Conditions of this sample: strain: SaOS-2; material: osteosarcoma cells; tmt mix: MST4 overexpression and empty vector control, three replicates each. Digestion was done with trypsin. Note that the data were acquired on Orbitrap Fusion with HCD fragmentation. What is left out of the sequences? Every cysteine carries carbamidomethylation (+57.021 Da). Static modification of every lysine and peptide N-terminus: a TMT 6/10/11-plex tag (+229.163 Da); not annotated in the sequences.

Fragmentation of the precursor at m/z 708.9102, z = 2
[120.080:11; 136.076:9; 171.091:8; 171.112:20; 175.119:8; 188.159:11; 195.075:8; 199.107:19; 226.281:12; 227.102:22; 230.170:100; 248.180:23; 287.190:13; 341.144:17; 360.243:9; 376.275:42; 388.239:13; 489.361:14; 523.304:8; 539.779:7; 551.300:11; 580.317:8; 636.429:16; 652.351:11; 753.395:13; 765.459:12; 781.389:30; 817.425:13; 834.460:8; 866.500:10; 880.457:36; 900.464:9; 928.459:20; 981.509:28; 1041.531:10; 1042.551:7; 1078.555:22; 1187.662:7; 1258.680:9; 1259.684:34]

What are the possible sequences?
GTYTEFLK
Posterior probability: 99%
Not ruled out: n/a

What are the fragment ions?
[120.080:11 [immonium F]; 136.076:9 [immonium Y]; 171.091:8 [unassigned]; 171.112:20 [unassigned]; 175.119:8 [unassigned]; 188.159:11 [unassigned]; 195.075:8 [unassigned]; 199.107:19 [unassigned]; 226.281:12 [unassigned]; 227.102:22 [unassigned]; 230.170:100 [tag ion]; 248.180:23 [unassigned]; 287.190:13 [b1]; 341.144:17 [unassigned]; 360.243:9 [a2]; 376.275:42 [y1]; 388.239:13 [b2]; 489.361:14 [y2]; 523.304:8 [a3]; 539.779:7 [unassigned]; 551.300:11 [b3]; 580.317:8 [unassigned]; 636.429:16 [y3]; 652.351:11 [b4]; 753.395:13 [a5]; 765.459:12 [y4]; 781.389:30 [b5]; 817.425:13 [unassigned]; 834.460:8 [unassigned]; 866.500:10 [unassigned]; 880.457:36 [unassigned]; 900.464:9 [a6]; 928.459:20 [b6]; 981.509:28 [unassigned]; 1041.531:10 [b7]; 1042.551:7 [unassigned]; 1078.555:22 [unassigned]; 1187.662:7 [unassigned]; 1258.680:9 [unassigned]; 1259.684:34 [unassigned]]

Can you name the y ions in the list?
y1, y2, y3 and y4.

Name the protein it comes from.
ATP-binding cassette sub-family C member 4 (ABCC4, O15439), residues 615 to 622.